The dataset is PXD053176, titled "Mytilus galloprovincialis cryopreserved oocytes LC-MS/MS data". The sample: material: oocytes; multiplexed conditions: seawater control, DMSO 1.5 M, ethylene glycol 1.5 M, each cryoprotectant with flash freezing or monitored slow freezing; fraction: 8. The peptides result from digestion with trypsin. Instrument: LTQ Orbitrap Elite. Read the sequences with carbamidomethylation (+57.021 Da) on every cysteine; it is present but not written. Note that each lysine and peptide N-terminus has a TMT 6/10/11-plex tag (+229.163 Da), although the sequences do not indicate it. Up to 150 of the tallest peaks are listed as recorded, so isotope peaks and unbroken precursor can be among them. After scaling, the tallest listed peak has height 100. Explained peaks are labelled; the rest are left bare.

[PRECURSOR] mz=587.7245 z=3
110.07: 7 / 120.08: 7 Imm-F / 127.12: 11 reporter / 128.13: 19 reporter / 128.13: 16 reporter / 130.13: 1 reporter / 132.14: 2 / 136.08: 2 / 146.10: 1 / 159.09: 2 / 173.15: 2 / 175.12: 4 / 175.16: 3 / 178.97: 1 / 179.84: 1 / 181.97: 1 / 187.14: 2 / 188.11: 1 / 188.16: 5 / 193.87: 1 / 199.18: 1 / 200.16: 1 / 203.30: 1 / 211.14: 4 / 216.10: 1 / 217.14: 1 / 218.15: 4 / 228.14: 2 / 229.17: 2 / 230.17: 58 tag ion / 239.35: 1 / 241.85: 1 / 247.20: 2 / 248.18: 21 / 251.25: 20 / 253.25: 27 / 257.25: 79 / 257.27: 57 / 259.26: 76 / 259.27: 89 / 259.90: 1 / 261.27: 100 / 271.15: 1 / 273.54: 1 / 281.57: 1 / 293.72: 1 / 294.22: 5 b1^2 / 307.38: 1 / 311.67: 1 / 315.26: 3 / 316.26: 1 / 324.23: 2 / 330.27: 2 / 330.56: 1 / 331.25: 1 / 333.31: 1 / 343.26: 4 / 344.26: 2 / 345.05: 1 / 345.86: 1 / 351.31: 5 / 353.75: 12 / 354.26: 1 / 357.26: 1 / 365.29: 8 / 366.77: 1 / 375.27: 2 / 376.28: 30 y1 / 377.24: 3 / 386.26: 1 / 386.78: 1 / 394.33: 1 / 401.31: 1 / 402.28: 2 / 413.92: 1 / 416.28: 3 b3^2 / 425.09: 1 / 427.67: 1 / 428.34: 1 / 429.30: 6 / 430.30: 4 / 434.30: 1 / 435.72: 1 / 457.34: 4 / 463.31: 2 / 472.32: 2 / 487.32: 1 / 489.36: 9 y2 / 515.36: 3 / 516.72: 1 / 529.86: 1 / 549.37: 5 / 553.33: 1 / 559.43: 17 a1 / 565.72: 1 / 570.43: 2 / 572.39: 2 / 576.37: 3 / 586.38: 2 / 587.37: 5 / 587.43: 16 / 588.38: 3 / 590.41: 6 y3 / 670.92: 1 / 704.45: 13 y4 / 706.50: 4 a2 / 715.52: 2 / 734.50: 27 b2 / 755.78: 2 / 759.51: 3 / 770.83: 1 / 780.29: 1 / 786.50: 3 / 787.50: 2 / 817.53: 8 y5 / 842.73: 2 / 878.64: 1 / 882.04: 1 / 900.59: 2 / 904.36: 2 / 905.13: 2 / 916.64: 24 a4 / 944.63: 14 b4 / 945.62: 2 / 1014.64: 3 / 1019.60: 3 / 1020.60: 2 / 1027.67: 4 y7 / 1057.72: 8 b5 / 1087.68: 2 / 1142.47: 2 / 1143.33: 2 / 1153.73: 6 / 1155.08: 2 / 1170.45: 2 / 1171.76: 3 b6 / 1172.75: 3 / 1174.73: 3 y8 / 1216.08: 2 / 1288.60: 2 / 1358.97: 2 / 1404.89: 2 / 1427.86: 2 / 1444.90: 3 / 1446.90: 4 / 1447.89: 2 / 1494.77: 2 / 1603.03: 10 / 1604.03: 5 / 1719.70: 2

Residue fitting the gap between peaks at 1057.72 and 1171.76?
Observed difference: 114.04. Matching residue: asparagine (N). Residue mass: 114.04.

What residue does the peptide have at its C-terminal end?
Residue: lysine (K).

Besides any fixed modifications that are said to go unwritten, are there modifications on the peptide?
The answer is no.

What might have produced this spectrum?
KFPLLNTIK, probability 99%

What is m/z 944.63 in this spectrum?
m/z 944.63 is assigned as b4, that is, the first 4 residues (KFPL), charge 1+.

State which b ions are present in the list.
b1, b2, b3, b4, b5 and b6.

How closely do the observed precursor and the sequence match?
That is an error of -0.9 ppm, since the calculated m/z is 587.7250.

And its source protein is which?
Chitinase (MGAL_10B084292, A0A8B6G777), residues 279 to 287; the same sequence is also encoded elsewhere (other genes: 4).